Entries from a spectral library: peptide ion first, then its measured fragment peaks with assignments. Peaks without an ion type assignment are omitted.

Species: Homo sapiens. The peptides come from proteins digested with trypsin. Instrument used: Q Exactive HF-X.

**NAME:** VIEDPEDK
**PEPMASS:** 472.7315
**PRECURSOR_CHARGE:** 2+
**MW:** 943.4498
peak_mz   height    annotation
102.055   13        immonium E
129.102   30        y1-H2O
130.086   12        y1-NH3
147.113   21        y1
185.165   93        a2
213.158   10        b2
244.128   11        y2-H2O
262.139   47        y2
342.129   47        int. EDP
391.181   7         y3
488.235   100       y4
603.260   12        y5
714.286   8         y6-H2O
732.306   14        y6
Certainty: 99%

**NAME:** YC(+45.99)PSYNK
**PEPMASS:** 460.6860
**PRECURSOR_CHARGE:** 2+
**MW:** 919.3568
peak_mz   height    annotation
129.102   72        y1-H2O
130.086   29        y1-NH3
136.076   100       immonium Y
147.113   60        y1
244.130   11        y2-NH3
261.155   38        y2
285.071   18        a2
424.218   9         y3
511.247   9         y4
608.307   9         y5
Certainty: 98%

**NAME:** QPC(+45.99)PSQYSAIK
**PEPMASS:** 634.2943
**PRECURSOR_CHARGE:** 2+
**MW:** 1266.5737
peak_mz   height    annotation
101.071   19        a1
129.102   12        y1-H2O
130.086   19        y1-NH3
147.112   37        y1
209.092   11        b2-NH3
226.117   12        b2
447.239   34        y8²⁺
581.326   13        y5
625.292   75        parent-H2O²⁺
625.790   100       parent-H2O²⁺ iso1
709.377   14        y6
893.476   29        y8
Certainty: 99%

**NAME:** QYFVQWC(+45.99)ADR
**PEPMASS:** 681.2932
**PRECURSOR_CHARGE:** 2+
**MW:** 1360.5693
peak_mz   height    annotation
120.081   49        immonium F
175.119   13        y1
228.134   13        int. VQ
264.135   31        a2
274.118   10        b2-H2O
292.128   12        b2
422.173   20        b3-NH3
439.203   15        b3
510.176   18        y4
672.284   100       parent-H2O²⁺
696.259   58        y5
824.323   62        y6
923.389   28        y7
1070.466  45        y8
Certainty: 99%